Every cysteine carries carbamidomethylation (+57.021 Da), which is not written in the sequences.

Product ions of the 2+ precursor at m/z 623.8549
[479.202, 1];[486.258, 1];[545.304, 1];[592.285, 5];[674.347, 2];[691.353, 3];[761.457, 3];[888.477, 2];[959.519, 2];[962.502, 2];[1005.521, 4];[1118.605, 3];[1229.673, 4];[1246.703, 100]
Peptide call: KLEDGPK(+72.02)FLK [0.30]; else KLEDGPKFLK(+72.02) [0.05]; else something unlisted [0.65]
Precursor neutral mass: 1245.695 Da
Assigned peaks (top candidate):
[479.202, 1] (?);[486.258, 1] (b4);[545.304, 1] (?);[592.285, 5] (?);[674.347, 2] (?);[691.353, 3] (?);[761.457, 3] (y6);[888.477, 2] (?);[959.519, 2] (?);[962.502, 2] (?);[1005.521, 4] (y8);[1118.605, 3] (y9);[1229.673, 4] (?);[1246.703, 100] (p)

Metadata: The sample analysed here came from Mus musculus. Experimental condition: material: kidney. Digestion: trypsin. Acquisition was done on timsTOF Pro. These are deconvoluted peaks, so an ion of higher charge, the precursor included, can appear at its 1+ m/z.